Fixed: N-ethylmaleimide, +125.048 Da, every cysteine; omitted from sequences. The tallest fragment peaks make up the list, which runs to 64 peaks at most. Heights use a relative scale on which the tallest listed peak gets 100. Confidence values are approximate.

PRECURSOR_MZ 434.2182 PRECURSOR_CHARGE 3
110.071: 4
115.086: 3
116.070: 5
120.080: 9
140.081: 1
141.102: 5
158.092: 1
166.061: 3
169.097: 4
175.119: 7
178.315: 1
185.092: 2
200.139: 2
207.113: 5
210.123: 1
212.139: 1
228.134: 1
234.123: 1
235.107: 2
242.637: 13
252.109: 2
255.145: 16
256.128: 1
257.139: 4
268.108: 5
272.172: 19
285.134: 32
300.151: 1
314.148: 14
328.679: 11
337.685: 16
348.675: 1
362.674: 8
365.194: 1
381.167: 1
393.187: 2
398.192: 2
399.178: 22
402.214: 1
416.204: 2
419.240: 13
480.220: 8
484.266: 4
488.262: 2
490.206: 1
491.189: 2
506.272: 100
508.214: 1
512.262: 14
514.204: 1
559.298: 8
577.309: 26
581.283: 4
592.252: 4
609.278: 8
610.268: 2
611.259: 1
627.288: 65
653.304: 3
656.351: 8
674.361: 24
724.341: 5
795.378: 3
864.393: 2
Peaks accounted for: y1 +R (175.119), y2 +P (272.172), y3 +F (419.240), y3^2 (210.123), y4 +S (506.272), y5 +A (577.309), y6 +P (674.361), y6^2 (337.685), b2 +FH (285.134), b3 +N (399.178), b4 +I (512.262), b5 +D (627.288), b5^2 (314.148), b6 +P (724.341), b6^2 (362.674), b7 +A (795.378), b7^2 (398.192), y1-NH3 (158.092), y2-NH3 (255.145), y3-NH3 (402.214), y4-H2O (488.262), y5-H2O (559.298), y6-H2O (656.351), y6-H2O^2 (328.679), b3-H2O (381.167), b5-H2O (609.278), b8-H2O (864.393), a2 (257.139), a4 (484.266), int(PA-CO) (141.102), int(PA) (169.097), int(NI-CO) (200.139), int(SF-CO) (207.113), int(NI) (228.134), int(SF) (235.107), int(HN) (252.109), int(PAS) (256.128), int(HNI) (365.194), int(HNID) (480.220), imm. H (110.071), imm. F (120.080)
Hits:
- FHNIDPASFPR: firm, 99%
Modifications: none
Elemental formula: C60H85N17O16
Explained intensity: 89%
Bond coverage: 9 of 10
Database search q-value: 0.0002
Residues whose order the peaks leave open: F1-H2

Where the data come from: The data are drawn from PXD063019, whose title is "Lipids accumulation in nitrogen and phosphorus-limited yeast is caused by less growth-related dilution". Species in the dataset: Yarrowia lipolytica and Rhodotorula toruloides. Experimental condition: strain: IFO0880; material: cells; method: label-free data-dependent acquisition, Orbitrap Fusion Lumos. Cleaved with trypsin. Which fragmentation method? HCD.